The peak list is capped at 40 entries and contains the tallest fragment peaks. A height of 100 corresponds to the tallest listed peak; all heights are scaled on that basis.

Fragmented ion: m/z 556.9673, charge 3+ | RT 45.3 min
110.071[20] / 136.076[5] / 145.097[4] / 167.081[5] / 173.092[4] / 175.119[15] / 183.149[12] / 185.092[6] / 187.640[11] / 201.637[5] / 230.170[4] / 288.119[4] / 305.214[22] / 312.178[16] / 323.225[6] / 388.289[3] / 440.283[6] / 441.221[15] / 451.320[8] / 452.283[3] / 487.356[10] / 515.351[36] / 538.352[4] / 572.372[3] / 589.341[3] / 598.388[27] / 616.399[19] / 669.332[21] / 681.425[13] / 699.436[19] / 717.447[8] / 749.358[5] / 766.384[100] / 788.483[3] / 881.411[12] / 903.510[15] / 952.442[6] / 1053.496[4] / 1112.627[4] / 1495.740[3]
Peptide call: (tmtpro)-PLTTADPIDEHR
Probability correct: 99%
Also possible: -
Mods: a TMTpro tag on the N-terminus | Theoretical neutral mass: 1667.8803 Da | Mass error: -0.2 ppm | Backbone bonds with an ion: 9 of 11 | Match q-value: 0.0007 | Observed mass: 1667.880 Da | Order not fixed by the main ion series: P1-L2, I8-D9
Explained peaks: 175.119 [y1] | 312.178 [y2] | 441.221 [y3] | 669.332 [y5] | 766.384 [y6] | 881.411 [y7] | 952.442 [y8] | 1053.496 [y9] | 515.351 [b2] | 616.399 [b3] | 717.447 [b4] | 788.483 [b5] | 903.510 [b6] | 749.358 [y6-NH3] | 598.388 [b3-H2O] | 699.436 [b4-H2O] | 487.356 [a2] | 145.097 [TA-CO internal] | 173.092 [TA internal] | 288.119 [TAD internal] | 110.071 [immonium H] | 305.214 [whole tag]

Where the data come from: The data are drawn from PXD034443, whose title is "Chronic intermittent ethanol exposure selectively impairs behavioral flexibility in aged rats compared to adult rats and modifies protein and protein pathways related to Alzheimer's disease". The sample originates from Rattus norvegicus. Sample conditions: material: hippocampus; time: young adult (8 weeks old at start); tmt mix: ethanol gavage and water gavage rats; fraction: 18. Proteins were cut into peptides with trypsin. Instrument | Q Exactive HF.